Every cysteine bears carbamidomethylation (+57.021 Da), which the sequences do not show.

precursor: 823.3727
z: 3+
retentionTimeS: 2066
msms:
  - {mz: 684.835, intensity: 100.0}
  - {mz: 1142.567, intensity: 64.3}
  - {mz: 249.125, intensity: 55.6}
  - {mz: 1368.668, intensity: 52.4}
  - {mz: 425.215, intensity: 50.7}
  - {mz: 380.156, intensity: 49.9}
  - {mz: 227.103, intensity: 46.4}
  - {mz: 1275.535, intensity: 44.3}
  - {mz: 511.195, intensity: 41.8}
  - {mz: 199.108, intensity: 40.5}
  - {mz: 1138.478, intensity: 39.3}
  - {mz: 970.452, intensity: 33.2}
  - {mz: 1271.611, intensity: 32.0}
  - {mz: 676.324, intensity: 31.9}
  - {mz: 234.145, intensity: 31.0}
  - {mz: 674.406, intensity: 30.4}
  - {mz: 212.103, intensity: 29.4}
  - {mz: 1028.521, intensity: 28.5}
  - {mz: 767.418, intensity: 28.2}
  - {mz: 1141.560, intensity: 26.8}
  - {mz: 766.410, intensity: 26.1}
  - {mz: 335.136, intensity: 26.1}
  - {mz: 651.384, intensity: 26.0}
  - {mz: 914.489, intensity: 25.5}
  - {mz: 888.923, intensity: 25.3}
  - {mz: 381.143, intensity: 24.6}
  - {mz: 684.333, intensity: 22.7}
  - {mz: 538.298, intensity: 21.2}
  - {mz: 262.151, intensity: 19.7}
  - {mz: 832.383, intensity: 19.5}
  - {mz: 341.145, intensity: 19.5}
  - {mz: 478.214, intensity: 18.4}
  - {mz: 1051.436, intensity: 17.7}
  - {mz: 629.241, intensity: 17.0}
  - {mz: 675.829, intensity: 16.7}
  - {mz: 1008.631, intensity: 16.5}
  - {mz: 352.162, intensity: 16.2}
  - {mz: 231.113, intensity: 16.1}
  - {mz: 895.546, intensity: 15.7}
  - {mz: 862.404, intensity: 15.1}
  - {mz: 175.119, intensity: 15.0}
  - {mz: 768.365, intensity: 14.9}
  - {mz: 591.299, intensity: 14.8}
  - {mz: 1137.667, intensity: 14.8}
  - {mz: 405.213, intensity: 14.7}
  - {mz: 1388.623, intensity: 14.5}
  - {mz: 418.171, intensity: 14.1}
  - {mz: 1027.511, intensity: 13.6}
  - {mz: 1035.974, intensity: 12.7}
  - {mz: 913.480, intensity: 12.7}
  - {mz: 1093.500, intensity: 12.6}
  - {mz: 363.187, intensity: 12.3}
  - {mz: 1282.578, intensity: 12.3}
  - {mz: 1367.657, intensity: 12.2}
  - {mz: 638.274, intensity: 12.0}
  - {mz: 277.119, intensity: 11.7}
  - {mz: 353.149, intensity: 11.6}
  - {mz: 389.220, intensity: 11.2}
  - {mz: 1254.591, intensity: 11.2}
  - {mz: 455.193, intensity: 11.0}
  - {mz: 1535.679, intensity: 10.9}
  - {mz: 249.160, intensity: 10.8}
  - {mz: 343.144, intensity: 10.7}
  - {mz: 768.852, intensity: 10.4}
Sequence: EGPNMYIQFLHSSEEDIDESK (99%)
Precursor mass error: +4.6 ppm
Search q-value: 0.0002
Measured neutral mass: 2467.096 Da
Residues whose order the peaks leave open: E1-N4, S13-D16, S20-K21
Peaks accounted for:
mz,ion
380.16,b4-H2O
1275.54,y11
511.20,b5-H2O
1138.48,y10
970.45,y16++
234.15,y2
888.92,y15++
381.14,b4-NH3
832.38,y14++
478.21,y4
1051.44,y9
591.30,y5
405.21,int(YIQ)
1388.62,y12
1035.97,y17++
363.19,y3
638.27,y11++
389.22,int(IQF)
1535.68,y13
343.14,int(PNM)
Likely also present: EFPENNFDLIYSR, 2+, precursor 822.39. Ions: y1 175.12, y2 262.15, b2 277.12, y3 425.22, y4 538.30, y5 651.38, y6 766.41, y7 913.48, y9 1141.56, y11 1367.66

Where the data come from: The sample: organism: Plasmodium falciparum; strain: NF54; extract: streptavidin pull-down of biotinylated proteins; method: nanoLC-MS/MS Orbitrap Exploris 480 DDA positive mode. The digesting enzyme was trypsin. Fragmentation: HCD.